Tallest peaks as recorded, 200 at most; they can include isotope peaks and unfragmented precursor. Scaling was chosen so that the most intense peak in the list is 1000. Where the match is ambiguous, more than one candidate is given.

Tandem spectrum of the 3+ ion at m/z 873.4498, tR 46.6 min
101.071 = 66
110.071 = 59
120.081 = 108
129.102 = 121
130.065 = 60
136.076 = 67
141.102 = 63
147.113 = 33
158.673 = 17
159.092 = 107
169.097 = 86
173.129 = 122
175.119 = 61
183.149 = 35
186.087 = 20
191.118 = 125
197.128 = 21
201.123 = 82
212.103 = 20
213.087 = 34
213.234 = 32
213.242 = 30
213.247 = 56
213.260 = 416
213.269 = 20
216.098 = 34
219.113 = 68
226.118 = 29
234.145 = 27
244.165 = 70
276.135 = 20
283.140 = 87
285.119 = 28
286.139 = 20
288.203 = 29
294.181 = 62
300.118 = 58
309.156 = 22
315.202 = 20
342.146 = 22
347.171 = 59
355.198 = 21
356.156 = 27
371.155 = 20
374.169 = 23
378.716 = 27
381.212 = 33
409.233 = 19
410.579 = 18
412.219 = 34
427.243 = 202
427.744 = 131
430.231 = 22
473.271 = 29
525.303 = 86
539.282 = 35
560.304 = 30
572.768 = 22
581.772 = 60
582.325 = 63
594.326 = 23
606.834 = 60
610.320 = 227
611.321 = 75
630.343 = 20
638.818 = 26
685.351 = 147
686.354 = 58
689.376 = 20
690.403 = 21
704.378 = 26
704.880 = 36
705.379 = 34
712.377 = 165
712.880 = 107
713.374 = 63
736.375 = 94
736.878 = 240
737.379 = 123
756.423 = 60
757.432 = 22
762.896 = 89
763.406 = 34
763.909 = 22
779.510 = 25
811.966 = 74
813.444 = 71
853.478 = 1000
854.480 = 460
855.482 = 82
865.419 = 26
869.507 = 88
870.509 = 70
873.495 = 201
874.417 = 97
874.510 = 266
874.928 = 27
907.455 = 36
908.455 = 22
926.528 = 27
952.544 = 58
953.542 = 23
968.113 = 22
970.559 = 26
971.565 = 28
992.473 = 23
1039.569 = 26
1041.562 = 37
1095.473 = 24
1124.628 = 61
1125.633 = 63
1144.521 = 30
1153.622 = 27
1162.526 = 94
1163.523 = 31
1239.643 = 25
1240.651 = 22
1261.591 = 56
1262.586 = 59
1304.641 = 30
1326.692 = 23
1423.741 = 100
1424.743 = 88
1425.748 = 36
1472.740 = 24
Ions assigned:
ion	m/z
y1-18	129.10
y1	147.11
a2	173.13
b2	201.12
y2	244.17
int(VPP)	294.18
y3	315.20
int(ATNS)	374.17
y8^2+	378.72
int(SVPP)	381.21
b5-18	412.22
y9^2+	427.24
y9^2+ isotope	427.74
b5	430.23
y5	473.27
b6-18	525.30
int(PPVSSA)	539.28
y6	560.30
b7	630.34
y8	756.42
y8 isotope	757.43
y9	853.48
y9 isotope	854.48
y9 2nd isotope	855.48
y10	952.54
y10 isotope	953.54
b11	992.47
y11	1039.57
y12	1153.62
Shortlist:
  TVGTALSSSGMTSIATNSVPPVSSAAPK (confident)
Modifications: none; Calculated mass: 2617.3269 Da; Precursor error: +0.3 ppm; Share of listed intensity explained: 34%; Bonds covered: 14 of 27; Source protein: YTH domain-containing family protein 3 (YTHDF3, Q7Z739); Taxon: Homo sapiens

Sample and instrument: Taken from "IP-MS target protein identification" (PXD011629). Monoclonal antibodies were used to immunoprecipitate their target proteins from cell culture extracts, maize or zebrafish tissue lysates. The specific bands, identified by comparison with a negative antibody control on SDS-PAGE and Western blot, were excised and analysed by LC-MS/MS to identify the antigen. Antibody cross-linked to CNBr-activated Sepharose 4B, pull-down from membrane or nuclear extracts; target band excised from Coomassie-stained SDS-PAGE, in-gel digested; LC-MS/MS on Q Exactive or LTQ Orbitrap Velos. Sample details: material: SDS-PAGE gel band of immunoprecipitate; treatment: immunoprecipitation with monoclonal antibody; extract: antibody pull-down, in-gel digest. Cleavage enzyme: trypsin. Acquired with HCD fragmentation.